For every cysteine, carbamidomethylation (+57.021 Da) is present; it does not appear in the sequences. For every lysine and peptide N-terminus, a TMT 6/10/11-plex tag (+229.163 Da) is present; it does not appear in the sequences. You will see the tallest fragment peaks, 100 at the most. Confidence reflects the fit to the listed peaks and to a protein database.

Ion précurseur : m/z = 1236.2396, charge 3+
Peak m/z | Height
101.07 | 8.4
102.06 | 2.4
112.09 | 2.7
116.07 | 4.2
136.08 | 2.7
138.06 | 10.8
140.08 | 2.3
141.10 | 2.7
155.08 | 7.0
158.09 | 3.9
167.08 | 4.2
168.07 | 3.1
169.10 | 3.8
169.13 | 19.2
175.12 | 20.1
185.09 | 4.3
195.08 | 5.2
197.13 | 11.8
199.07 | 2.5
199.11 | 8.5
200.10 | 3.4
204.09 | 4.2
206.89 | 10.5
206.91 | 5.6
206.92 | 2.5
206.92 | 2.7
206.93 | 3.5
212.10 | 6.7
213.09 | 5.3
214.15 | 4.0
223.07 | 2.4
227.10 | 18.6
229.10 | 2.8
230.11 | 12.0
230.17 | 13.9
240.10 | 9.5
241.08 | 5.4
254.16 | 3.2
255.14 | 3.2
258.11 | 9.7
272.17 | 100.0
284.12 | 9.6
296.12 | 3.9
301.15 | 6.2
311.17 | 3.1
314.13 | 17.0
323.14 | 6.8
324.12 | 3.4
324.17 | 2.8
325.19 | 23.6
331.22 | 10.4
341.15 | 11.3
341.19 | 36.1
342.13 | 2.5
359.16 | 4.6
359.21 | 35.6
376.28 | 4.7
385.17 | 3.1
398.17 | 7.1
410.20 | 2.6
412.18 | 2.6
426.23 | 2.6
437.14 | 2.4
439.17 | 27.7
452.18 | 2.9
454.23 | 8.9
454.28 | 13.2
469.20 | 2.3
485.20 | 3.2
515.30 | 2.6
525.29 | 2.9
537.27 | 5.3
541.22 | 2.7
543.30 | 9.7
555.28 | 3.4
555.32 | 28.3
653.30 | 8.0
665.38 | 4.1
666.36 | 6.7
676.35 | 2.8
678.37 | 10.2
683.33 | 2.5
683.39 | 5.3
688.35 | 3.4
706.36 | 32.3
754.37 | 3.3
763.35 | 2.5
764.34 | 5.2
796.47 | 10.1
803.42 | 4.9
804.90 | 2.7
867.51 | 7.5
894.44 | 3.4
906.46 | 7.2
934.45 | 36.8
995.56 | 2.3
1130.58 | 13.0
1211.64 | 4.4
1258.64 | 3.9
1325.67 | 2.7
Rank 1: EPSYPMPVQETQAPESPGENSEQALQTLS[Phospho]PR
Chance of being right: 99%
PTMs: phosphorylation on S29; Matched intensity: 84%; Bonds covered: 12 of 30; Measured neutral mass: 3705.697 Da
Interpreted peaks: 175.12: y1, 272.17: y2, 439.17: y3, 653.30: y5, 894.44: y7, 359.21: b1, 543.30: b3, 706.36: b4, 803.42: b5, 934.45: b6, 1130.58: b8, 1258.64: b9, 158.09: y1-NH3, 254.16: y2-H2O, 255.14: y2-NH3, 341.19: y3-H3PO4, 454.28: y4-H3PO4, 555.32: y5-H3PO4, 683.39: y6-H3PO4, 763.35: y6-H2O, 764.34: y6-NH3, 796.47: y7-H3PO4, 867.51: y8-H3PO4, 995.56: y9-H3PO4, 1211.64: y11-H3PO4, 1325.67: y12-H3PO4, 804.90: y15-H3PO4++, 525.29: b3-H2O, 688.35: b4-H2O, 331.22: a1, 515.30: a3, 678.37: a4, 906.46: a6, 141.10: internal AP-CO, 155.08: internal PG, 167.08: internal PS-H2O, 169.10: internal AP, 169.13: internal PV-CO, 185.09: internal PS, 197.13: internal PV, 199.11: internal PE-CO, 200.10: internal QA, 212.10: internal TQ-H2O, 227.10: internal PE, 229.10: internal PM, 230.11: internal TQ, 240.10: internal QE-H2O, 258.11: internal QE, 284.12: internal PGE, 296.12: internal PES-H2O, 301.15: internal TQA, 314.13: internal PES, 325.19: internal PVQ, 341.15: internal QET-H2O, 359.16: internal QET, 385.17: internal APES, 398.17: internal PGEN, 454.23: internal PVQE, 485.20: internal PGENS, 555.28: internal PVQET, 683.33: internal PVQETQ, 101.07: imm(Q), 102.06: imm(E), 112.09: imm(R-NH3), 136.08: imm(Y), 230.17: tag ion

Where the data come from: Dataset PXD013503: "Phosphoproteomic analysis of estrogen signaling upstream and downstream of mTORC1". In terms of species, the sample is from Homo sapiens. Experimental condition: strain: MCF-7; material: cells; mixed conditions: estrogen; estrogen plus rapamycin. Instrument for these spectra: Q Exactive.